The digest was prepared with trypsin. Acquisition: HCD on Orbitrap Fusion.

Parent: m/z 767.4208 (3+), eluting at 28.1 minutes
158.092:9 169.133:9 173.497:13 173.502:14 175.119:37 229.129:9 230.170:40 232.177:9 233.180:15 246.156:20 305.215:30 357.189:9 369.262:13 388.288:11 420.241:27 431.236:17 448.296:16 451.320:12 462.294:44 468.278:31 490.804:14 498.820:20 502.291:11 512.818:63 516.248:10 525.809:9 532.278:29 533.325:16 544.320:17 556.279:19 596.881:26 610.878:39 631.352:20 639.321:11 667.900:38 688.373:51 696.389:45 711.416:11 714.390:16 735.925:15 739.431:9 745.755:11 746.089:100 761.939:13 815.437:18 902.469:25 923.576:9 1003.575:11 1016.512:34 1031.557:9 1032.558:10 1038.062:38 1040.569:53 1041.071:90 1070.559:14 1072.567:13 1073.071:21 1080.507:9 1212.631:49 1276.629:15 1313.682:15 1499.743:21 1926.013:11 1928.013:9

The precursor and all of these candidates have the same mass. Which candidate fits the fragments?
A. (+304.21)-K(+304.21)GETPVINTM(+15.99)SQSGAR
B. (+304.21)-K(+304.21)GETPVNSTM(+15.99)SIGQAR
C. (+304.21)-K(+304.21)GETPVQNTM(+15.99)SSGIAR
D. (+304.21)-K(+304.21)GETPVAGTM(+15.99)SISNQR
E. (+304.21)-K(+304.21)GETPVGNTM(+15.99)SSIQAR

It's B: (+304.21)-K(+304.21)GETPVNSTM(+15.99)SIGQAR. The counts of b and y ions that match are 9 for A, 15 for B, 9 for C, 8 for D and 9 for E.

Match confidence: 0.99
Assigned peaks: 746.089 is p-CH4SO+++ | 512.818 is b4++ | 1212.631 is y12-CH4SO | 462.294 is b3++ | 610.878 is b6++ | 667.900 is b7++ | 175.119 is y1 | 1016.512 is y10-CH4SO | 305.215 is cleaved tag | 902.469 is y9-CH4SO | 1499.743 is y15-CH4SO | 631.352 is y6 | 246.156 is y2 | 815.437 is y8-CH4SO | 431.236 is y4 | 544.320 is y5 | 714.390 is y7-CH4SO | 1276.629 is y12 | 1313.682 is y13-CH4SO | 369.262 is b1++ | 761.939 is b9++ | 711.416 is b8++ | 229.129 is y2-NH3 | 357.189 is y3-NH3 | 158.092 is y1-NH3 | 923.576 is b3 | 1080.507 is y10